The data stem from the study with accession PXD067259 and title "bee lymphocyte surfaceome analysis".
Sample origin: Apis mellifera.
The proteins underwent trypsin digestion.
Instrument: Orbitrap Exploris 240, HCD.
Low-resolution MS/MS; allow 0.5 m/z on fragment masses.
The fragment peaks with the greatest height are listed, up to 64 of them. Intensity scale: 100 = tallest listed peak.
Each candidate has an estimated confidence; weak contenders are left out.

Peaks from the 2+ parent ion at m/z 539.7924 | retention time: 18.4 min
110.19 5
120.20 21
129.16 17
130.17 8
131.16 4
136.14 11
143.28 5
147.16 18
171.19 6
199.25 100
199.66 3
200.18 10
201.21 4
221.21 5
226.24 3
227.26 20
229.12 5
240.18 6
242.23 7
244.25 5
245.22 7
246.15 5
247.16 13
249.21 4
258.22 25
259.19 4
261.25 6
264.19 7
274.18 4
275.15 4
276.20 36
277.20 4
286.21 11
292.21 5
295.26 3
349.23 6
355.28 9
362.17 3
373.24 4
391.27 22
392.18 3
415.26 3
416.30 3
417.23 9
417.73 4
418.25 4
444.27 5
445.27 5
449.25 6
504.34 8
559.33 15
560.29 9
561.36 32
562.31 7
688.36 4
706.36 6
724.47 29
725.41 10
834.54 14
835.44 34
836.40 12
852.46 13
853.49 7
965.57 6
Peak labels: a2 = 199.25; y2 = 276.20; y7-NH3 = 835.44; y5 = 561.36; y6 = 724.47; y2-H2O = 258.22; y3 = 391.27; b2 = 227.26; y1 = 147.16; y1-H2O = 129.16; y7-H2O = 834.54; y7 = 852.46; y7-NH3 iso1 = 836.40; Imm-Y = 136.14; y6 iso1 = 725.41; b3 = 355.28; y4 = 504.34; y5 iso1 = 562.31; y7 iso1 = 853.49; y8 = 965.57; y6-H2O = 706.36; y3-H2O = 373.24; b6 = 688.36; y3 iso1 = 392.18
Best candidate: LIQYGLDEK
Estimated confidence: confident
PTMs: none
Calculated mass: 1077.5706 Da
Intensity explained: 64%
Backbone bonds with an ion: 8 of 8
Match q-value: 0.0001
Organism: Apis mellifera
Neutral mass: 1077.570 Da
Order not shown by the fragments: none